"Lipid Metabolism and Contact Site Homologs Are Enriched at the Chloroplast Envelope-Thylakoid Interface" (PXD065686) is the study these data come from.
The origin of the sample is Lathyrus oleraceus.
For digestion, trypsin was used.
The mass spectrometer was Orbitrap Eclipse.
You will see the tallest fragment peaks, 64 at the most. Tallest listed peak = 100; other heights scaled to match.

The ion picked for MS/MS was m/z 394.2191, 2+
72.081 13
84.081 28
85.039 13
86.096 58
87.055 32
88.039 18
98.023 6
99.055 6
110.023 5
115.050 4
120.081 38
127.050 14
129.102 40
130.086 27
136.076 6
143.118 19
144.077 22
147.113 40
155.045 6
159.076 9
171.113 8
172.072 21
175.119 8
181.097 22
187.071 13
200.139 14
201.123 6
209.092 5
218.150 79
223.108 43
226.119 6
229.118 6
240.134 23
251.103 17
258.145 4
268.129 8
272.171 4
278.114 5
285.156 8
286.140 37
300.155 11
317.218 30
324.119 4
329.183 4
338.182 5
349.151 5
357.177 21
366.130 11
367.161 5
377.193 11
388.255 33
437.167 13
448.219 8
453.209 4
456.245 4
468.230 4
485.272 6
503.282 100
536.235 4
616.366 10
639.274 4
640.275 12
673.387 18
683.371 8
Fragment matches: V immonium at 72.081, K-17 immonium at 84.081, L/I immonium at 86.096, a1 at 87.055, D immonium at 88.039, y1-18 at 129.102, y1-17 at 130.086, int GL-28 at 143.118, a2 at 144.077, y1 at 147.113, b2-17 at 155.045, int DA-28 at 159.076, int GL at 171.113, b2 at 172.072, int DA at 187.071, y2-18 at 200.139, y2-17 at 201.123, y2 at 218.150, int LD at 229.118, b3-17 at 268.129, b3 at 285.156, int GLD at 286.140, int LDA at 300.155, y3 at 317.218, int GLDA at 357.177, y4 at 388.255, b5-18 at 453.209, y5-18 at 485.272, y5 at 503.282, y6 at 616.366, y7 at 673.387
Ranked matches:
* NGLDAVAK, probability 0.99
Molecular formula: C33H58N10O12
Precursor error: +0.1 ppm
Share of listed intensity explained: 69%
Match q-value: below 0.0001
Protein: Large ribosomal subunit protein bL28c (KIW84_063292, A0A9D4W7A5)
Measured neutral mass: 786.424 Da
Order not shown by the fragments: none